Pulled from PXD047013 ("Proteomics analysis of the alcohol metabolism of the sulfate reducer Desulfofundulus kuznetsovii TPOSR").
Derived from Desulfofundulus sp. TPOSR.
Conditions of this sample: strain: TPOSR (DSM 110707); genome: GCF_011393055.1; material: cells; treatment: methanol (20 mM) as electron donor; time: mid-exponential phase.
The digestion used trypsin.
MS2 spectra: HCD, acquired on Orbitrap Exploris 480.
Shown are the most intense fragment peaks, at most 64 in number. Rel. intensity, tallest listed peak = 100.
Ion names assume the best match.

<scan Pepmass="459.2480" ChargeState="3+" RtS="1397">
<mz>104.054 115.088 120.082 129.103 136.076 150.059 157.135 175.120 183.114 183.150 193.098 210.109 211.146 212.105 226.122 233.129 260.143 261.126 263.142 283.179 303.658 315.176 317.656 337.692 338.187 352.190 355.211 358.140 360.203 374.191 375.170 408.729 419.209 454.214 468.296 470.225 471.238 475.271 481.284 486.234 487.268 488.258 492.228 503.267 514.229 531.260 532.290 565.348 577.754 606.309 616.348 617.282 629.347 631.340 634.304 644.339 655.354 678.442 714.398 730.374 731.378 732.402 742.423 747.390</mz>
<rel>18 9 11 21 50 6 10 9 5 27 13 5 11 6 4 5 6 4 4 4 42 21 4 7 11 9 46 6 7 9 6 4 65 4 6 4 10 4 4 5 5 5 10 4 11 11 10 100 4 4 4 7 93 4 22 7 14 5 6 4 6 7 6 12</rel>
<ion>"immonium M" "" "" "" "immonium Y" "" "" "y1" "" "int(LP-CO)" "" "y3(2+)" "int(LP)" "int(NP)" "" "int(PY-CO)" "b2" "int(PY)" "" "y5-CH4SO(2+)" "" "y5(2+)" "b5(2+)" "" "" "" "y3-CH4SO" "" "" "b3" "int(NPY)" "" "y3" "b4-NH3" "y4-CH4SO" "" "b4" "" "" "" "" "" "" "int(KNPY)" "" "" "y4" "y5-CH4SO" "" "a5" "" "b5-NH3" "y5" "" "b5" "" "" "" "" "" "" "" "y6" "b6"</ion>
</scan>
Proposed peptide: MKNPYLPLPM(ox)R, probability 99%
Mods: oxidation on M10 | Cleavages seen: 8 of 10